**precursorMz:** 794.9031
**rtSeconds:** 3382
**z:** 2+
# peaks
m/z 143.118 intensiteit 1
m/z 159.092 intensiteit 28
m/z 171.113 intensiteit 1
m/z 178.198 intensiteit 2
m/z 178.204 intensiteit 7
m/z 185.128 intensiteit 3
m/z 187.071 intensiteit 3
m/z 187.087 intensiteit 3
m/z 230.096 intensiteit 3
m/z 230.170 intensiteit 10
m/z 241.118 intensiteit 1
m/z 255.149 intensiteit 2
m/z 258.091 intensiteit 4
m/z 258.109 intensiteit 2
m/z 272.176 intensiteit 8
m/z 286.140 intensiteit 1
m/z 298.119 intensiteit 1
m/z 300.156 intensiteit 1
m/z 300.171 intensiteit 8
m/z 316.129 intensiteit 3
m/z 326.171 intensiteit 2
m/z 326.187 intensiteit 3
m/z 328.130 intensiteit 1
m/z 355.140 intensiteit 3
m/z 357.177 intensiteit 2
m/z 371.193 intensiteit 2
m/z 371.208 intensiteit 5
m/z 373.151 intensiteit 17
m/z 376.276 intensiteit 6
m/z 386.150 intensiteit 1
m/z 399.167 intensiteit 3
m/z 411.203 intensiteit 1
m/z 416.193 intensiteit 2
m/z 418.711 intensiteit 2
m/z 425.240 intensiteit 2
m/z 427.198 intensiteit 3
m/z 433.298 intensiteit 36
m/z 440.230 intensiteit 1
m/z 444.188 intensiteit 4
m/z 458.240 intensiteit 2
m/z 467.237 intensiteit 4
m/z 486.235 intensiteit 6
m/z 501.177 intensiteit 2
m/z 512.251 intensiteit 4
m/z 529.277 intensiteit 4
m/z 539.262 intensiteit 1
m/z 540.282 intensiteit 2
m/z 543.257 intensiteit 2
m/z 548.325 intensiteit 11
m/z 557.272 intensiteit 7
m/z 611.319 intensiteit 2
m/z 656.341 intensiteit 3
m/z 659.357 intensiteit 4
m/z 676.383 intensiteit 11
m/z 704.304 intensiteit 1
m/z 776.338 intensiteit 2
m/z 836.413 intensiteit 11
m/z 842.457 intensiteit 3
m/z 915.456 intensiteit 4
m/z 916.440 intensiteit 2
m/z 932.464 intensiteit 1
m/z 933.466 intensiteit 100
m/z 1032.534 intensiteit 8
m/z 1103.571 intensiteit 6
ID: GEWLAVPC(+57.02)QDGK(+229.16) (high, 99%)
Matched intensity: 83%; Cleavages seen: 10 of 11; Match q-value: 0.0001; Observed mass: 1587.792 Da
Marked peaks:
y1: 376.276
y2: 433.298
y3: 548.325
y4: 676.383
y5: 836.413
y6: 933.466
y6++: 467.237
y7: 1032.534
y8: 1103.571
b2: 187.071
b3: 373.151
b4: 486.235
b5: 557.272
b6: 656.341
y4-NH3: 659.357
y6-H2O: 915.456
y6-NH3: 916.440
b3-H2O: 355.140
b5-H2O: 539.262
a4: 458.240
a5: 529.277
internal AV-CO: 143.118
internal AV: 171.113
internal LA: 185.128
internal PC(+57.02)-CO: 230.096
internal PC(+57.02): 258.091
internal WL-CO: 272.176
internal EW-H2O: 298.119
internal WL: 300.171
internal EW: 316.129
internal WLA: 371.208
internal PC(+57.02)Q: 386.150
internal PC(+57.02)QD: 501.177
Imm-W: 159.092
whole tag: 230.170

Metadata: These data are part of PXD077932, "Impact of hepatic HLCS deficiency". The sample was prepared from Mus musculus. Recorded for this sample: run type: fraction series; material: liver; genotype: Hlcs floxed; time: 24 h fasted; tmt mix: eGFP-injected control and iCre-injected Hlcs liver knockout; fraction: 18. The protease here was trypsin. Acquired on Orbitrap Fusion Lumos with HCD.